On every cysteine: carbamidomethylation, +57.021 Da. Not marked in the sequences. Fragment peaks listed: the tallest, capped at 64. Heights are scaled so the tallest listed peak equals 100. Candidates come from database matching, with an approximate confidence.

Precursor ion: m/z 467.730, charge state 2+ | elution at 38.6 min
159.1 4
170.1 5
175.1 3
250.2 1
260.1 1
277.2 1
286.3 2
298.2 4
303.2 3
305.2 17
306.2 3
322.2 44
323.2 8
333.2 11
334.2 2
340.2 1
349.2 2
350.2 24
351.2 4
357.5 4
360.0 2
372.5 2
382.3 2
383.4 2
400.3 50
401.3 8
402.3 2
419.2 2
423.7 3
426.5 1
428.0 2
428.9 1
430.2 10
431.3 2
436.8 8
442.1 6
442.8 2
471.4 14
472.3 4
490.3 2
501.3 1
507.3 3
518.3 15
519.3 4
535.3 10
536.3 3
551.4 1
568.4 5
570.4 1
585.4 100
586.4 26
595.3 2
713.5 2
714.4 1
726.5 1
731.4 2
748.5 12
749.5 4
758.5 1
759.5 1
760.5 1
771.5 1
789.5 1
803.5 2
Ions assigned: {"175.1": "y1", "303.2": "y2", "400.3": "y3", "471.4": "y4", "585.4": "y5", "748.5": "y6", "350.2": "b2", "535.3": "b4", "568.4": "y5-NH3", "731.4": "y6-NH3", "333.2": "b2-NH3", "518.3": "b4-NH3", "322.2": "a2", "507.3": "a4", "351.2": "b2 iso1", "401.3": "y3 iso1", "472.3": "y4 iso1", "519.3": "b4-NH3 iso1", "536.3": "b4 iso1", "586.4": "y5 iso1", "749.5": "y6 iso1"}
Best hit: WYNAPQR 0.99
PTMs: none
Theoretical neutral mass: 933.4457 Da
Matched intensity: 74%

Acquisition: The study's record names Mesomycoplasma hyopneumoniae 232 and Mycoplasma feriruminatoris. Experimental condition: strain: 232; material: cells; medium: Hayflick medium without glucose with 0.5% sodium pyruvate; time: 48 h growth. The proteins had been digested by trypsin. Tandem mass spectra were obtained on LTQ Orbitrap Velos by means of CID fragmentation. Fragment tolerance: 0.5 m/z.